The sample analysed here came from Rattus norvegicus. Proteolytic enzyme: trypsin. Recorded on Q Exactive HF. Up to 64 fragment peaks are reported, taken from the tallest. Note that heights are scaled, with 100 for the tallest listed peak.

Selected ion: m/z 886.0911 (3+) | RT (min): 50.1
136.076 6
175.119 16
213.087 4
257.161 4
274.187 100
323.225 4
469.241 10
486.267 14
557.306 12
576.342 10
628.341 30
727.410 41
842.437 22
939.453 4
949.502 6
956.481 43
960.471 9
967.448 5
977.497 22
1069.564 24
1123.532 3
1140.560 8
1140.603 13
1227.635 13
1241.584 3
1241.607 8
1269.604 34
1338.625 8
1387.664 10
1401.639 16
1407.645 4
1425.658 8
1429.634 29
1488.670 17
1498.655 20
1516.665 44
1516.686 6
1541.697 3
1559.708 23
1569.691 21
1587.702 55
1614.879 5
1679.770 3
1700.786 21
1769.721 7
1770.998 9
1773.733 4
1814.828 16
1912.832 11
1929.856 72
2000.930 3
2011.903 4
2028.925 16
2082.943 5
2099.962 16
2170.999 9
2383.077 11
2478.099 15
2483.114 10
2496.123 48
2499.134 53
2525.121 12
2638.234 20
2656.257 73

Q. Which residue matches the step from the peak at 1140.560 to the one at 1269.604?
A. The interval measures 129.044 and matches glutamate (E), residue mass 129.043.

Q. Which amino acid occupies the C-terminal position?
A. Arginine, written R.

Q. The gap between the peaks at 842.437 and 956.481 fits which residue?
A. The peaks are 114.044 apart, matching asparagine (N) with residue mass 114.043.

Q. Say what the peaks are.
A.
175.119,y1+
274.187,y2+
486.267,y4+
557.306,y5+
628.341,y6+
727.410,y7+
842.437,y8+
956.481,y9+
1069.564,y10+
1140.603,y11+
1227.635,y12+
1387.664,y13+
1679.770,y15+
576.342,b2+
977.497,b6+
1140.560,b7+
1269.604,b8+
1429.634,b9+
1516.665,b10+
1587.702,b11+
1700.786,b12+
1814.828,b13+
1929.856,b14+
2028.925,b15+
2099.962,b16+
2170.999,b17+
2383.077,b19+
1241.584,b20++
257.161,y2-NH3+
469.241,y4-NH3+
939.453,y9-NH3+
960.471,b6-NH3+
1123.532,b7-NH3+
1498.655,b10-H2O+
1569.691,b11-H2O+
1912.832,b14-NH3+
2011.903,b15-NH3+
2082.943,b16-NH3+
949.502,a6+
1241.607,a8+
1401.639,a9+
1488.670,a10+
1559.708,a11+
2000.930,a15+
2656.257,parent+
213.087,internal-PD
136.076,immonium Y

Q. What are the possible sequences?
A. {"[TMTpro]-RDQSGEYEC[Carbamidomethyl]SALNDVAAPDVR": 0.99}

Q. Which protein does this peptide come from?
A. Opioid-binding protein/cell adhesion molecule (Opcml, P32736), residues 194 to 214.

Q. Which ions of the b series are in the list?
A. b2, b6, b7, b8, b9, b10, b11, b12, b13, b14, b15, b16, b17, b19 and b20.